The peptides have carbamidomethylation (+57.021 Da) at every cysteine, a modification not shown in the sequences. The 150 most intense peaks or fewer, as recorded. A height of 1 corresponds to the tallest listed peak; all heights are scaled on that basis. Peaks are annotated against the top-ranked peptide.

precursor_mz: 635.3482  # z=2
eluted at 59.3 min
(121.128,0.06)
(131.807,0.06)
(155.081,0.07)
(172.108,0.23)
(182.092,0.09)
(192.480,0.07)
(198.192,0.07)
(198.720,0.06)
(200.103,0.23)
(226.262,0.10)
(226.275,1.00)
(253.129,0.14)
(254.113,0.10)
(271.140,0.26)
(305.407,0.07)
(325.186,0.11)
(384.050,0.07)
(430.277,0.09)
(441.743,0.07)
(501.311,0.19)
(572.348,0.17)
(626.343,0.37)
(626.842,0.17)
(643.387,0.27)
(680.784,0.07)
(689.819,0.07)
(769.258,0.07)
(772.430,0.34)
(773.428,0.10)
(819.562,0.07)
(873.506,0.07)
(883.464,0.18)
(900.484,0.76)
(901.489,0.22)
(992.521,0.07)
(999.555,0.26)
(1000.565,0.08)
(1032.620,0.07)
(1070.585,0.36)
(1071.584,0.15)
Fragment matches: 430.277: y4 | 501.311: y5 | 572.348: y6 | 643.387: y7 | 772.430: y8 | 900.484: y9 | 999.555: y10 | 1070.585: y11 | 200.103: b2 | 271.140: b3 | 883.464: y9-NH3 | 441.743: y9-H2O 2+ | 182.092: b2-H2O | 253.129: b3-H2O | 254.113: b3-NH3 | 172.108: a2 | 626.343: prec-H2O 2+ | 626.842: prec-H2O 2+ M+1 | 773.428: y8 M+1 | 901.489: y9 M+1 | 1000.565: y10 M+1 | 1071.584: y11 M+1
First choice: QAAVQEAAAAALR
ID confidence: 0.99
Mods: none; Calculated mass: 1268.6837 Da; Matched intensity: 68%; Bond coverage: 8 of 12; Protein: ubiquitinyl hydrolase 1 (CHLRE_14g629300v5, A0A2K3CYM2); Location: 439-451; Taxon: Chlamydomonas reinhardtii; Order not fixed by the main ion series: Q1-A2, A10-R13

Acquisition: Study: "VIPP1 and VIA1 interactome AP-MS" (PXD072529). Species listed for the study: Synechocystis sp. PCC 6803 and Chlamydomonas reinhardtii. Experimental condition: extract: co-immunoprecipitation eluate, in-gel trypsin digest. Enzyme: trypsin. Fragmented by HCD.